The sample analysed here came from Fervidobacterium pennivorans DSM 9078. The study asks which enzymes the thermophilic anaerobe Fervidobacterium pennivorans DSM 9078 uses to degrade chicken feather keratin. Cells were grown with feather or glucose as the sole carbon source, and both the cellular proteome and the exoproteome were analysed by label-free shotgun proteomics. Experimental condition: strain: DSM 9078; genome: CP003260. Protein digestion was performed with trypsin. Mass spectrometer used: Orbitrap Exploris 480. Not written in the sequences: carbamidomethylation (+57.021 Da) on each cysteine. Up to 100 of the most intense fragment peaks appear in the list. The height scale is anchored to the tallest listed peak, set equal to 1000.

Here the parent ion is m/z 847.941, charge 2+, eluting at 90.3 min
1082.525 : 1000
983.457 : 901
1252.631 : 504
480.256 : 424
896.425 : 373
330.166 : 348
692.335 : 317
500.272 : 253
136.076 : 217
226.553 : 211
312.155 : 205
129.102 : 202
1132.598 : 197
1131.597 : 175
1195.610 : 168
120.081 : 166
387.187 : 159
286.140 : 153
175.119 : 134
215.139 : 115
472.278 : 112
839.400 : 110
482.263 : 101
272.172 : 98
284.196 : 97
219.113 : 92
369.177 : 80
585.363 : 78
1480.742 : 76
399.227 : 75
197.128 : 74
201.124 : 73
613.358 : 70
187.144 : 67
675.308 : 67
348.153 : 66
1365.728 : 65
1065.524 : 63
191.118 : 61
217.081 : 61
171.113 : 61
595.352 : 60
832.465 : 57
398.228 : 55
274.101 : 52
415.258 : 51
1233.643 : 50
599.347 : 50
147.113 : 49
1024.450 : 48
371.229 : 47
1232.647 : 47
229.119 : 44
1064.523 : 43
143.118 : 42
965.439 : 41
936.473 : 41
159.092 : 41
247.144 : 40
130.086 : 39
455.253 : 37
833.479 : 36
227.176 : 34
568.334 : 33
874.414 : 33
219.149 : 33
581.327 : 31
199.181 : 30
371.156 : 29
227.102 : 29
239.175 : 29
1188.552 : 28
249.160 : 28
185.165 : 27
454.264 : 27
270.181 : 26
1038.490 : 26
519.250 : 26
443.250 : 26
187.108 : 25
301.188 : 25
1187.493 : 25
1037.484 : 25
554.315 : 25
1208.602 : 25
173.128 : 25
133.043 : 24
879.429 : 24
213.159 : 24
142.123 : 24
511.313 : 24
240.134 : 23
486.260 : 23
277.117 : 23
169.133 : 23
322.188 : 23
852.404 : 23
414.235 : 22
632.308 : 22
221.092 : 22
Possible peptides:
- LTDLGIVSGFPDGTFR 99%
Modifications: none | Formula: C77H119N19O24 | Calculated monoisotopic mass: 1693.8675 Da | Bond coverage: 12 of 15 | Protein match: S-layer protein (Ferpe_0956, H9UC23) | Location: 41-56 | Protein's organism: Fervidobacterium pennivorans | Neutral mass: 1693.867 Da | Residues the ladder does not order: L1-T2, P11-D12, G13-T14
Assignments: 120.081 [imm. F], 143.118 [internal LG-CO], 171.113 [internal LG], 175.119 [y1+], 185.165 [internal IV-CO], 187.108 [internal VS], 187.144 [a2+], 197.128 [b2-H2O+], 201.124 [internal DL-CO], 213.159 [internal IV], 215.139 [b2+], 217.081 [internal TD], 229.119 [internal DL], 270.181 [internal GIV], 274.101 [internal DGT], 284.196 [internal LGI], 286.140 [internal DLG], 312.155 [b3-H2O+], 322.188 [y2+], 330.166 [b3+], 371.156 [internal PDGT], 387.187 [internal TDLG], 415.258 [a4+], 443.250 [b4+], 472.278 [a5+], 480.256 [y4+], 482.263 [b5-H2O+], 500.272 [b5+], 585.363 [a6+], 613.358 [b6+], 675.308 [y6-NH3+], 692.335 [y6+], 839.400 [y7+], 896.425 [y8+], 965.439 [y9-H2O+], 983.457 [y9+], 1064.523 [y10-H2O+], 1082.525 [y10+], 1195.610 [y11+], 1252.631 [y12+], 1480.742 [y14+]